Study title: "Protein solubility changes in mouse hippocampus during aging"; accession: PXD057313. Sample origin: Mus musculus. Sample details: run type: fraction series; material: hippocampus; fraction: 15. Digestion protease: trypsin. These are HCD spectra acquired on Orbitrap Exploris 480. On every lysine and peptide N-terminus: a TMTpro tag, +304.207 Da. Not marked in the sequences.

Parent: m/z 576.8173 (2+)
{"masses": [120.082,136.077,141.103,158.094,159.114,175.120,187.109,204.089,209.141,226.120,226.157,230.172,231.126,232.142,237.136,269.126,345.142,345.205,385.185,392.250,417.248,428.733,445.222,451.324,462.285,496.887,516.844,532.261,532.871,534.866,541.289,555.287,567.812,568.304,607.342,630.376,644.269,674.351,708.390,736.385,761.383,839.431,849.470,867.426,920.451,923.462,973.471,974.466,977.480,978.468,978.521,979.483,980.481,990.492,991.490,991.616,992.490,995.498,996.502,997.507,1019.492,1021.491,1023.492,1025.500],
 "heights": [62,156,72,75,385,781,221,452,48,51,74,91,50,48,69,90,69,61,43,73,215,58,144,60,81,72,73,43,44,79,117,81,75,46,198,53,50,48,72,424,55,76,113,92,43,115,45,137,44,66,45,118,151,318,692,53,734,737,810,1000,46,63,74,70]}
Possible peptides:
1. SSQELER: confident
PTMs: only the fixed ones
Chemical formula: C41[13C]7H82N12[15N]2O18
Monoisotopic mass: 1151.6107 Da
Mass error: +8.1 ppm
Explained intensity: 21%
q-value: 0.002
Protein match: Integrin beta-2 (Itgb2, P11835)
Matched peaks:
* 175.120 = y1
* 736.385 = b4
* 417.248 = y3
* 607.342 = b3
* 849.470 = b5
* 158.094 = y1-17
* 567.812 = prec-18^2
* 392.250 = b1
* 708.390 = a4
* 345.142 = int(SQE)
* 761.383 = y6
* 674.351 = y5
* 568.304 = prec-17^2
* 978.521 = b6